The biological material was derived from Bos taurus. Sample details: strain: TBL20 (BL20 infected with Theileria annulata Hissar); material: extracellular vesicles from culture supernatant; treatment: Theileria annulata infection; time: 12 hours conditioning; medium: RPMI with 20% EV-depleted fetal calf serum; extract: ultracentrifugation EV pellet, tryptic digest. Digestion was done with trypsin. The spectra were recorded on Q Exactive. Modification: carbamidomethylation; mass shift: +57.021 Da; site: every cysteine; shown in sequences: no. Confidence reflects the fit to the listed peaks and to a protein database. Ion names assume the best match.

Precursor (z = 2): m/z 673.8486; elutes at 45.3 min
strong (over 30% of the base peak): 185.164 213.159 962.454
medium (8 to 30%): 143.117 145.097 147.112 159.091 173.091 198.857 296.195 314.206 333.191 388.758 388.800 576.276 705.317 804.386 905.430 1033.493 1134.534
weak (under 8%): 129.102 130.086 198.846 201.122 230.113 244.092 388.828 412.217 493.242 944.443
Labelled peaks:
129.102: y1-H2O
130.086: y1-NH3
145.097: internal TA-CO
147.112: y1
159.091: immonium W
173.091: internal TA
185.164: a2
201.122: internal VT
213.159: b2
230.113: internal TAG
244.092: internal EN
296.195: b3-H2O
314.206: b3
333.191: y2
576.276: y4
705.317: y5
804.386: y6
905.430: y7
944.443: y8-H2O
962.454: y8
1033.493: y9
1134.534: y10
Rank 1: LVTAGTVENEWK
Confidence: very strong, 99%
Chemical formula: C60H95N15O20; Error: -3.8 ppm; Matched intensity: 86%; Bonds covered: 9 of 11; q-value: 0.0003; Organism: Bos taurus; Observed mass: 1345.683 Da; Stretches of unproven order: L1-V2, N9-E10